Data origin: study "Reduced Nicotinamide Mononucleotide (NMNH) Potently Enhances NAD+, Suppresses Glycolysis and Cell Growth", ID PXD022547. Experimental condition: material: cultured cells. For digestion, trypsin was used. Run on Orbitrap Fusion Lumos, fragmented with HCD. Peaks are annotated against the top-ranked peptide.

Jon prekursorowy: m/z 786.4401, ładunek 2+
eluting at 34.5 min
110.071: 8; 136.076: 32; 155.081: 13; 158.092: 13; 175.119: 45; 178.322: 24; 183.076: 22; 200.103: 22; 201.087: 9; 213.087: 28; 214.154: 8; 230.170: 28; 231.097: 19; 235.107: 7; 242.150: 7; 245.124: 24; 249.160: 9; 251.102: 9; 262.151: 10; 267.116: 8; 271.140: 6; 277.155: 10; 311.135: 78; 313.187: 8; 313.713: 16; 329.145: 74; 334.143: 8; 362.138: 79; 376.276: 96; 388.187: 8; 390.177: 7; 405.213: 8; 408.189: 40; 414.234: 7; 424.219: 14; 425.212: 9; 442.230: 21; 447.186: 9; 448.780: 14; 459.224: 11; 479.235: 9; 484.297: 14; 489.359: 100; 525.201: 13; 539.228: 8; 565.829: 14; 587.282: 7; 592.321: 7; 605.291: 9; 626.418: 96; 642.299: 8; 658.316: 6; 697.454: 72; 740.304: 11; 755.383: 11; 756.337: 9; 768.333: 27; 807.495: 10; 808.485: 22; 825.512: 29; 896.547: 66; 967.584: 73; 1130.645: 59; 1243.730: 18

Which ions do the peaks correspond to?
376.28: y1
489.36: y2
626.42: y3
697.45: y4
825.51: y5
896.55: y6
448.78: y6(2+)
967.58: y7
484.30: y7(2+)
1130.65: y8
565.83: y8(2+)
1243.73: y9
201.09: b2
329.15: b3
442.23: b4
605.29: b5
808.49: y5-NH3
183.08: b2-H2O
311.14: b3-H2O
424.22: b4-H2O
587.28: b5-H2O
658.32: b6-H2O
414.23: a4
200.10: int(AQ)
214.15: int(QL-CO)
235.11: int(YA)
242.15: int(QL)
249.16: int(LY-CO)
271.14: int(AAQ)
277.16: int(LY)
313.19: int(AQL)
405.21: int(QLY)
110.07: Imm-H
136.08: Imm-Y
230.17: whole tag

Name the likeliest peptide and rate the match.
{"EAQLYAAQAHLK[+229.1629]": "99%"}

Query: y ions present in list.
y1, y2, y3, y4, y5, y6, y7, y8 and y9.

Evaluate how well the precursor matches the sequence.
Calculation gives m/z 786.4408, hence an error of -0.9 ppm.

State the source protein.
Nuclear autoantigenic sperm protein (NASP, P49321), residues 536 to 547.